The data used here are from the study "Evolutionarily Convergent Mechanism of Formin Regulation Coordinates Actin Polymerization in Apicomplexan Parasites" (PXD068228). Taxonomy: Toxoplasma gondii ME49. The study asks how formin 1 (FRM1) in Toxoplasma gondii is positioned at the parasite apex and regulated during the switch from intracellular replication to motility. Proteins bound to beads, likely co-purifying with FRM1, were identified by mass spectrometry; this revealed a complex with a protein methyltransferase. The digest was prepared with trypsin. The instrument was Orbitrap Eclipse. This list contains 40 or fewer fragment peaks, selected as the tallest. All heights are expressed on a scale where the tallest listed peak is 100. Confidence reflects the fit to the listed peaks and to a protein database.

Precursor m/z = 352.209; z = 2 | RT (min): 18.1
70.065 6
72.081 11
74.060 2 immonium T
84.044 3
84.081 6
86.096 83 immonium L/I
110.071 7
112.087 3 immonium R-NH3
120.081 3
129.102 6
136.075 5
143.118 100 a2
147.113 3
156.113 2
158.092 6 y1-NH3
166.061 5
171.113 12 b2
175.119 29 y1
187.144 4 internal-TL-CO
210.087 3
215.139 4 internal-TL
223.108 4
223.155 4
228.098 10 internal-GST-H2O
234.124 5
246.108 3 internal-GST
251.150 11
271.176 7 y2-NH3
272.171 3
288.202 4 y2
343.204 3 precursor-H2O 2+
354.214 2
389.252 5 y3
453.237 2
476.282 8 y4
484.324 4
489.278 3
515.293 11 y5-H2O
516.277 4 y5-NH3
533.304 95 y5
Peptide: GLGSTLR 0.99
Elemental formula: C29H54N10O10; Calculated mass: 702.4024 Da; Explained intensity: 80%; Bond coverage: 5 of 6; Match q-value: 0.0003; Protein: Vacuolar proton translocating ATPase subunit, putative (TGME49_290720, S8F3H5); Position in protein: 284-290